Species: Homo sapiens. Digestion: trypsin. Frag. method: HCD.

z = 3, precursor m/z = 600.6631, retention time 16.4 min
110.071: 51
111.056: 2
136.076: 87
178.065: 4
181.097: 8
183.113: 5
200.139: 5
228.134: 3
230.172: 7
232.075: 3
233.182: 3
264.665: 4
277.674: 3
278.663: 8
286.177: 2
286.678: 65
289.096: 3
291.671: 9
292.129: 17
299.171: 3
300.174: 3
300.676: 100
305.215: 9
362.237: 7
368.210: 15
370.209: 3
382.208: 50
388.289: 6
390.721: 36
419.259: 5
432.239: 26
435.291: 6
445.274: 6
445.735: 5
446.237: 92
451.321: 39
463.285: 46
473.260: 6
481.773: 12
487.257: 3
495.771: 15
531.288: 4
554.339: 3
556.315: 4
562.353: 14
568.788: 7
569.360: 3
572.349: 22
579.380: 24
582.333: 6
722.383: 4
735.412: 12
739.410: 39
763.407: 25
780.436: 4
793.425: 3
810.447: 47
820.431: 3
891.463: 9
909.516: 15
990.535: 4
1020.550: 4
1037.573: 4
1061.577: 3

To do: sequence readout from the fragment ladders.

Precursor m/z 600.6631 at 3+ works out to 1798.967 Da neutral mass.

Starting from water plus a proton (19.018), the y series reads from the C-terminus:
y1 451.321: +432.303 = K(+304.21)
y2 579.380: +128.059 = Q
y3 739.410: +160.030 = C(+57.02)
y4 810.447: +71.037 = A
y5 909.516: +99.069 = V
y6 1037.573: +128.057 = Q
Final y -> MH+: 762.40 = residues not identified by this step

The b-ion series, read from the N-terminus, with a start of 1.007 (one proton):
b1 362.237: +361.230 = G with the terminal +304.21
b2 463.285: +101.048 = T
b4 763.407: +300.122 = tentatively H + Y, or N + W, order unknown
b5 891.463: +128.056 = Q
b6 990.535: +99.072 = V
b7 1061.577: +71.042 = A
From the final b ion to the whole peptide (MH+ minus water): 720.39 = residues not identified by this step

These steps get as far as (+304.21)-GT[gap 300.122]QVAC(+57.02)QK(+304.21), leaving the gaps open.

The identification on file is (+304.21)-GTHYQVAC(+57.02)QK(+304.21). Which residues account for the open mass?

Gap 300.122 -> HY (300.122)
Its calculated mass is 1798.965 Da, and the precursor gives 1798.967.

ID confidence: 99%
Ion assignments: 110.071 -> imm(H) | 136.076 -> imm(Y) | 200.139 -> internal QV-CO | 228.134 -> internal QV | 232.075 -> internal AC(+57.02) | 289.096 -> internal C(+57.02)Q | 291.671 -> b3-H2O++ | 292.129 -> internal YQ | 299.171 -> internal QVA | 300.676 -> b3++ | 305.215 -> intact tag | 362.237 -> b1 | 370.209 -> y3++ | 382.208 -> b4++ | 435.291 -> a2 | 445.274 -> b2-H2O | 446.237 -> b5++ | 451.321 -> y1 | 463.285 -> b2 | 487.257 -> b6-NH3++ | 495.771 -> b6++ | 531.288 -> b7++ | 562.353 -> y2-NH3 | 572.349 -> a3 | 579.380 -> y2 | 582.333 -> b3-H2O | 722.383 -> y3-NH3 | 735.412 -> a4 | 739.410 -> y3 | 763.407 -> b4 | 793.425 -> y4-NH3 | 810.447 -> y4 | 891.463 -> b5 | 909.516 -> y5 | 990.535 -> b6 | 1020.550 -> y6-NH3 | 1037.573 -> y6 | 1061.577 -> b7